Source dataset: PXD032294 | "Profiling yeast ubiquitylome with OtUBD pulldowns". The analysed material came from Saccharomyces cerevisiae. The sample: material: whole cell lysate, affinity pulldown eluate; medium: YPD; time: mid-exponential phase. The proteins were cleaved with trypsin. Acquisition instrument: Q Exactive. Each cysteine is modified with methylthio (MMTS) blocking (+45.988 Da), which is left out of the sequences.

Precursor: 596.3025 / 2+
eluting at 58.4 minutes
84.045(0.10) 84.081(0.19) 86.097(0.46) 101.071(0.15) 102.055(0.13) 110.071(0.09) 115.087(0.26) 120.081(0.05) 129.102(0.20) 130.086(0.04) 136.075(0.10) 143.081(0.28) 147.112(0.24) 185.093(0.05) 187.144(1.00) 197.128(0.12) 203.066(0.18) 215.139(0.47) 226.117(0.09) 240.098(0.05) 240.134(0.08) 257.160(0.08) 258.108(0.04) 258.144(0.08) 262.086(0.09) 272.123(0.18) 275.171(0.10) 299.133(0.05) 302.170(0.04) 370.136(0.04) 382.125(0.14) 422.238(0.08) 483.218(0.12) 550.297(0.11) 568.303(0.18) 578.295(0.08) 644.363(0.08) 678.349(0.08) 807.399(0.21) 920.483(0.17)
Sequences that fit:
1. AAEIEQQFQK [0.99]
Molecular formula: C52H82N14O18
Calculated mass: 1190.5932 Da
Share of listed intensity explained: 51%
Bonds covered: 8 of 9
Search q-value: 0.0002
Observed mass: 1190.590 Da
Residues whose order the peaks leave open: none
Peak assignments:
  84.045 Imm-E-H2O
  84.081 Imm-K-NH3
  86.097 Imm-L/I
  101.071 Imm-Q
  102.055 Imm-E
  115.087 a2
  120.081 Imm-F
  129.102 y1-H2O
  130.086 y1-NH3
  143.081 b2
  147.112 y1
  257.160 y2-H2O
  258.144 y2-NH3
  272.123 b3
  275.171 y2
  422.238 y3
  550.297 y4
  678.349 y5
  807.399 y6
  920.483 y7